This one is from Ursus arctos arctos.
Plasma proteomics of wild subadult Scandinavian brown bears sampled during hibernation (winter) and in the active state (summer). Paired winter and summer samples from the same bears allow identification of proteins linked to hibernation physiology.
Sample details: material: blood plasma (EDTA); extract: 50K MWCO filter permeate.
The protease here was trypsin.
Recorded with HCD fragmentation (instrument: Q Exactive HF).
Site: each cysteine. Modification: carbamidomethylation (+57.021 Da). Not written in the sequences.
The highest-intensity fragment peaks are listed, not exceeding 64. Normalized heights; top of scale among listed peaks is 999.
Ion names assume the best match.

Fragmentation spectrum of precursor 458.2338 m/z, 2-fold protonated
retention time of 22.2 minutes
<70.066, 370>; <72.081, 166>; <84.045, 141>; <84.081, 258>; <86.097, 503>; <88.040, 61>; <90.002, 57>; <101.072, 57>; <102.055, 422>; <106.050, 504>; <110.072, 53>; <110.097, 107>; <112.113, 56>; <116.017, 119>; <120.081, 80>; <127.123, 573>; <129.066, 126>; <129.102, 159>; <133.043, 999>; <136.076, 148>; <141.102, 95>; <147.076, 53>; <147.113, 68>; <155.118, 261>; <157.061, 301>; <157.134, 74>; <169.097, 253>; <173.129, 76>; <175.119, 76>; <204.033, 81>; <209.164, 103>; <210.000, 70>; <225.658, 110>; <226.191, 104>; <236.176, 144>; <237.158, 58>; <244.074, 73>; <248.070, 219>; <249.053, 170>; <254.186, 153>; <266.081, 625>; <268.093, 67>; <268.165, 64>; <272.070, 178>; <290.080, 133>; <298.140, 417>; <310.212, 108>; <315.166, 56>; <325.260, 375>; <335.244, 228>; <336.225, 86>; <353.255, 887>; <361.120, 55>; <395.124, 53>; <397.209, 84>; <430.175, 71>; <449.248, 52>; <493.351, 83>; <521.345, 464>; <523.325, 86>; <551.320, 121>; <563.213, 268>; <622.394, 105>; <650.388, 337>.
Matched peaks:
y1 106.050
y2 266.081
y3 395.124
y5 563.213
b1 155.118
b2 254.186
b3 353.255
b4^2+ 225.658
b5 521.345
b6 650.388
y1-H2O 88.040
y2-H2O 248.070
b2-H2O 236.176
b2-NH3 237.158
b3-H2O 335.244
b3-NH3 336.225
a1 127.123
a2 226.191
a3 325.260
a5 493.351
a6 622.394
PA-CO internal 141.102
PA internal 169.097
VPA internal 268.165
EC-H2O internal 272.070
EC internal 290.080
PAE internal 298.140
AEC internal 361.120
VPAE internal 397.209
immonium P 70.066
immonium V 72.081
immonium E-H2O 84.045
immonium K-NH3 84.081
immonium E 102.055
immonium C(cam) 133.043
Leading candidate: [Delta:H(2)C(2)]-KVVPAECS (prob. 90%)
Precursor mass error: -0.1 ppm
Share of listed intensity explained: 75%
Backbone bonds with an ion: 7 of 7
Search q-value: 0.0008
Measured neutral mass: 914.453 Da
Order not fixed by the main ion series: none